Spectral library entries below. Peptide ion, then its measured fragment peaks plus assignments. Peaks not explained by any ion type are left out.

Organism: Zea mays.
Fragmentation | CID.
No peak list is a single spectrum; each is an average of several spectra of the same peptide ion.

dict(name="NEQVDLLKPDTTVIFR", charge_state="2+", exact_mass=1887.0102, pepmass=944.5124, data={372.145: (25, "b3"), 471.212: (18, "b4"), 586.239: (35, "b5"), 671.327: (10, "a6"), 682.296: (10, "b6-NH3"), 699.320: (39, "b6"), 709.397: (9, "y12++"), 736.424: (20, "y6"), 784.411: (10, "a7"), 795.377: (14, "b7-NH3"), 812.403: (41, "b7"), 822.959: (20, "y14++"), 887.481: (7, "y15++"), 935.493: (13, "parent-H2O++"), 935.990: (30, "parent-NH3++"), 940.500: (12, "b8"), 948.502: (100, "y8"), 1076.596: (43, "y9"), 1152.578: (7, "b10"), 1189.681: (18, "y10"), 1302.764: (7, "y11"), 1417.787: (6, "y12")})
Est. probability: 99%

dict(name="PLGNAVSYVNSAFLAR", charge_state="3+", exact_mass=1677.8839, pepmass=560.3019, data={359.241: (14, "y3"), 382.202: (16, "b4"), 453.237: (11, "b5"), 506.300: (47, "y4"), 552.300: (14, "b6"), 577.338: (41, "y5"), 621.324: (51, "b7-H2O"), 622.311: (13, "b7-NH3"), 639.334: (26, "b7"), 664.368: (70, "y6"), 760.397: (10, "y7-H2O"), 761.385: (27, "y7-NH3"), 774.409: (10, "a8"), 778.411: (100, "y7"), 784.382: (26, "b8-H2O"), 802.398: (34, "b8"), 860.447: (13, "y8-NH3"), 877.476: (25, "y8"), 901.480: (11, "b9"), 1110.547: (5, "y10-NH3"), 1127.572: (6, "y10")})
Est. probability: 99%

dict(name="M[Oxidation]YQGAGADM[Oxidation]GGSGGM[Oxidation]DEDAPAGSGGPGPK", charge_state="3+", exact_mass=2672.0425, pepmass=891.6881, data={412.710: (22, "y10++"), 439.159: (14, "b3"), 448.229: (4, "y11++"), 512.277: (19, "y6"), 567.213: (10, "b5"), 599.314: (8, "y7"), 656.324: (17, "y8"), 678.240: (5, "b7-NH3"), 695.268: (15, "b7"), 701.292: (4, "y15++"), 727.370: (9, "y9"), 729.798: (7, "y16++"), 758.315: (21, "y17++"), 810.305: (5, "b8"), 824.415: (100, "y10"), 858.851: (5, "y20++"), 885.672: (8, "parent-H2O+++"), 895.448: (12, "y11"), 957.336: (6, "b9"), 1010.469: (15, "y12"), 1044.905: (5, "y24-H2O++"), 1071.354: (4, "b11")})
Est. probability: 99%

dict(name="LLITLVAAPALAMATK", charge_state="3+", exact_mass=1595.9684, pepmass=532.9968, data={282.175: (28, "int. PAL"), 301.181: (16, "y3-H2O"), 423.284: (28, "b4-H2O"), 424.294: (15, "b4-H2O isotope"), 441.299: (58, "b4"), 450.235: (25, "y4"), 521.274: (17, "y5"), 526.394: (19, "a5"), 536.377: (19, "b5-H2O"), 554.382: (45, "b5"), 625.457: (15, "a6"), 634.341: (63, "y6"), 653.443: (30, "b6"), 705.385: (100, "y7"), 706.468: (13, "b7-H2O"), 802.436: (95, "y8"), 873.471: (19, "y9"), 944.511: (12, "y10"), 945.524: (13, "y10 isotope"), 1043.569: (10, "y11")})
Est. probability: 99%

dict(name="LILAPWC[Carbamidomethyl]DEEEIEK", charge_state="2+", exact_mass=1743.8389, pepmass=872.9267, data={199.177: (8, "a2"), 227.171: (23, "b2"), 276.150: (3, "y2"), 284.134: (3, "int. PW"), 298.207: (11, "int. ILA"), 340.253: (57, "b3"), 383.295: (11, "a4"), 389.232: (3, "y3"), 411.290: (39, "b4"), 508.342: (4, "b5"), 518.274: (4, "y4"), 619.246: (3, "y9++"), 647.317: (4, "y5"), 667.773: (100, "y10++"), 688.229: (2, "int. PWC[Carbamidomethyl]DE"), 694.417: (3, "b6"), 703.291: (39, "y11++"), 759.832: (16, "y12++"), 776.354: (5, "y6"), 817.268: (3, "int. PWC[Carbamidomethyl]DEE"), 854.447: (2, "b7"), 864.414: (2, "parent-NH3++"), 891.382: (8, "y7"), 1051.410: (14, "y8"), 1237.491: (8, "y9"), 1334.541: (56, "y10"), 1405.577: (12, "y11"), 1518.661: (5, "y12")})
Est. probability: 99%